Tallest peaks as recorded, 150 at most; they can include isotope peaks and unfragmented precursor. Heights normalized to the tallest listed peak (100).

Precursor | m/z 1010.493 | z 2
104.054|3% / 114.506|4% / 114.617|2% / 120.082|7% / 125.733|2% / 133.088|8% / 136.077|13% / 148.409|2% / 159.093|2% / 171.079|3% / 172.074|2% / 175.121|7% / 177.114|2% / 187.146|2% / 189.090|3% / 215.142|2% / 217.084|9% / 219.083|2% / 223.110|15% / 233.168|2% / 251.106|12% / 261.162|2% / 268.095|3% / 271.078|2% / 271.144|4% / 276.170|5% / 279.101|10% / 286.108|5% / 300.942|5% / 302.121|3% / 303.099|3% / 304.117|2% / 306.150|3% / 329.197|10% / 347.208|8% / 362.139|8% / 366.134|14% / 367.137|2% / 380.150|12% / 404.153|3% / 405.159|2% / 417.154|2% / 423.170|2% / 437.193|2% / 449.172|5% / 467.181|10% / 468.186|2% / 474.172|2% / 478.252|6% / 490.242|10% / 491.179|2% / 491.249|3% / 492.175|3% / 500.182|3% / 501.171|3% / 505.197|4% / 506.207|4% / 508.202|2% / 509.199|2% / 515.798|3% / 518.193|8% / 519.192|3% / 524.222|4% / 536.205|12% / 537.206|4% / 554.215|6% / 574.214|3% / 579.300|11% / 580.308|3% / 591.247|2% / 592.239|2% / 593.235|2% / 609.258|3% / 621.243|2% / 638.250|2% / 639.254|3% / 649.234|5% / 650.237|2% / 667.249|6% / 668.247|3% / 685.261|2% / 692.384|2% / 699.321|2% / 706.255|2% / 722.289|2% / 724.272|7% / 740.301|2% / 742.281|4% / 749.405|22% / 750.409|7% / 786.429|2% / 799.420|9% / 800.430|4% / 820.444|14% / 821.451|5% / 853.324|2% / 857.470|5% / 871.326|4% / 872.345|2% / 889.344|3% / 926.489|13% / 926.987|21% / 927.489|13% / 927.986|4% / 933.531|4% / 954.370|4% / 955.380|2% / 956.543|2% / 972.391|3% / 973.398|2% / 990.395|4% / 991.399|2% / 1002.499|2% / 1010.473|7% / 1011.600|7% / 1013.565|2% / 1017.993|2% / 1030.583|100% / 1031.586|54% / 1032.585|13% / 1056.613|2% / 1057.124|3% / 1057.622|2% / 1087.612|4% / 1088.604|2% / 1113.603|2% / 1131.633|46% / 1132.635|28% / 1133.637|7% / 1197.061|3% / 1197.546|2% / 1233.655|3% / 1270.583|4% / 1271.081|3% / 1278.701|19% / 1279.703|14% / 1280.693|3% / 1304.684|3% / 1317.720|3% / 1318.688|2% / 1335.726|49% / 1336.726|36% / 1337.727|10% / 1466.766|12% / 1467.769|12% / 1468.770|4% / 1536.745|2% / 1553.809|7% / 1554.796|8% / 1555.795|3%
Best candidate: SYDTSMGFTPLAGLTMATR (confidence 99%)
Chemical formula: C87H138N22O29S2 | Bond coverage: 17 of 18 | Measured neutral mass: 2018.971 Da | Residues the ladder does not order: S1-Y2
Annotation: 175.121 y(1)+ +R, 276.170 y(2)+ +T, 347.208 y(3)+ +A, 478.252 y(4)+ +M, 579.300 y(5)+ +T, 692.384 y(6)+ +L, 749.405 y(7)+ +G, 820.444 y(8)+ +A, 933.531 y(9)+ +L, 1030.583 y(10)+ +P, 515.798 y(10)++, 1131.633 y(11)+ +T, 1278.701 y(12)+ +F, 1335.726 y(13)+ +G, 1466.766 y(14)+ +M, 1553.809 y(15)+ +S, 251.106 b(2)+ +SY, 366.134 b(3)+ +D, 467.181 b(4)+ +T, 554.215 b(5)+ +S, 685.261 b(6)+ +M, 742.281 b(7)+ +G, 889.344 b(8)+ +F, 990.395 b(9)+ +T, 329.197 y(3)-H2O+, 1013.565 y(10)-NH3+, 1317.720 y(13)-H2O+, 1318.688 y(13)-NH3+, 449.172 b(4)-H2O+, 536.205 b(5)-H2O+, 667.249 b(6)-H2O+, 724.272 b(7)-H2O+, 972.391 b(9)-H2O+, 223.110 a(2)+, 171.079 int TS-H2O, 187.146 int LT-CO, 189.090 int TS, 215.142 int LT, 217.084 int DT, 219.083 int SM, 279.101 int YD, 286.108 int DTS-H2O, 304.117 int DTS, 306.150 int GFT, 362.139 int YDT-H2O, 380.150 int YDT, 437.193 int MGFT, 104.054 imm(M), 120.082 imm(F), 136.077 imm(Y), 367.137 b(3)+ iso1, 468.186 b(4)+ iso1, 537.206 b(5)-H2O+ iso1, 580.308 y(5)+ iso1, 668.247 b(6)-H2O+ iso1, 750.409 y(7)+ iso1, 821.451 y(8)+ iso1, 973.398 b(9)-H2O+ iso1, 991.399 b(9)+ iso1, 1031.586 y(10)+ iso1, 1032.585 y(10)+ iso2, 1132.635 y(11)+ iso1, 1133.637 y(11)+ iso2, 1279.703 y(12)+ iso1, 1336.726 y(13)+ iso1, 1337.727 y(13)+ iso2, 1467.769 y(14)+ iso1, 1468.770 y(14)+ iso2

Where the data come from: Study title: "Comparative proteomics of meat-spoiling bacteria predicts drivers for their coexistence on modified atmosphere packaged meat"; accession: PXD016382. Sample conditions: material: bacterial cells; medium: meat simulation medium; time: exponential growth phase. Proteolysis: trypsin. Acquired on Q Exactive HF-X with HCD.